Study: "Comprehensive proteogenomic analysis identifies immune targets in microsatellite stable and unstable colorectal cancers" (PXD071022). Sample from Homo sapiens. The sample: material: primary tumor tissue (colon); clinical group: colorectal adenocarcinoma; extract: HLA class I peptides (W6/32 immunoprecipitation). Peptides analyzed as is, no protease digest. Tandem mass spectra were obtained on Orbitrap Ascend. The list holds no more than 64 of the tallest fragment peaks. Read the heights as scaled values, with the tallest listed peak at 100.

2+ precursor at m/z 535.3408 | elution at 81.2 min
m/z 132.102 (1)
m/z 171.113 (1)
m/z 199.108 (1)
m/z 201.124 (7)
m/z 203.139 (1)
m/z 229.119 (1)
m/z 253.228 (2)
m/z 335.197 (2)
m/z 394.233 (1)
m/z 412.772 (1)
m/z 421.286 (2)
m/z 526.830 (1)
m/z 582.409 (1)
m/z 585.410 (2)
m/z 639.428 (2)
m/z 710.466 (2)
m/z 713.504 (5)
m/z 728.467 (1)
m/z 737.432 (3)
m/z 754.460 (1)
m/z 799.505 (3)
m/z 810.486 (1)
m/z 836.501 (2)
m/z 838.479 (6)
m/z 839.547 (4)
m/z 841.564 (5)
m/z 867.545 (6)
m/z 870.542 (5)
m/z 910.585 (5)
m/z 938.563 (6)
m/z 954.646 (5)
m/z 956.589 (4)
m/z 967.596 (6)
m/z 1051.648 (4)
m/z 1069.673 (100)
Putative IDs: {"DLQKRLLAL": "very strong"}
Formula: C48H88N14O13; Calculated monoisotopic mass: 1068.6655 Da; Precursor mass error: +1.4 ppm; Matched intensity: 73%; Bonds covered: 7 of 8; From protein: Serine/threonine-protein kinase 4 (STK4, Q13043); Protein's organism: Homo sapiens; Precursor neutral mass: 1068.667 Da
Annotated peaks:
m/z 132.102 (1) <y1>
m/z 171.113 (1) <none>
m/z 199.108 (1) <none>
m/z 201.124 (7) <a2>
m/z 203.139 (1) <y2>
m/z 229.119 (1) <b2>
m/z 253.228 (2) <none>
m/z 335.197 (2) <none>
m/z 394.233 (1) <none>
m/z 412.772 (1) <y7-NH3++>
m/z 421.286 (2) <y7++>
m/z 526.830 (1) <prec-NH3++>
m/z 582.409 (1) <none>
m/z 585.410 (2) <y5>
m/z 639.428 (2) <none>
m/z 710.466 (2) <none>
m/z 713.504 (5) <y6>
m/z 728.467 (1) <none>
m/z 737.432 (3) <b6-NH3>
m/z 754.460 (1) <b6>
m/z 799.505 (3) <none>
m/z 810.486 (1) <none>
m/z 836.501 (2) <none>
m/z 838.479 (6) <none>
m/z 839.547 (4) <a7>
m/z 841.564 (5) <y7>
m/z 867.545 (6) <b7>
m/z 870.542 (5) <none>
m/z 910.585 (5) <none>
m/z 938.563 (6) <none>
m/z 954.646 (5) <y8>
m/z 956.589 (4) <none>
m/z 967.596 (6) <none>
m/z 1051.648 (4) <none>
m/z 1069.673 (100) <prec>
Likely also present: TPAAVRELVL [z=2] - b2 199.108, y6 728.467, y7 799.505, b8 838.479, y8 870.542, y9 967.596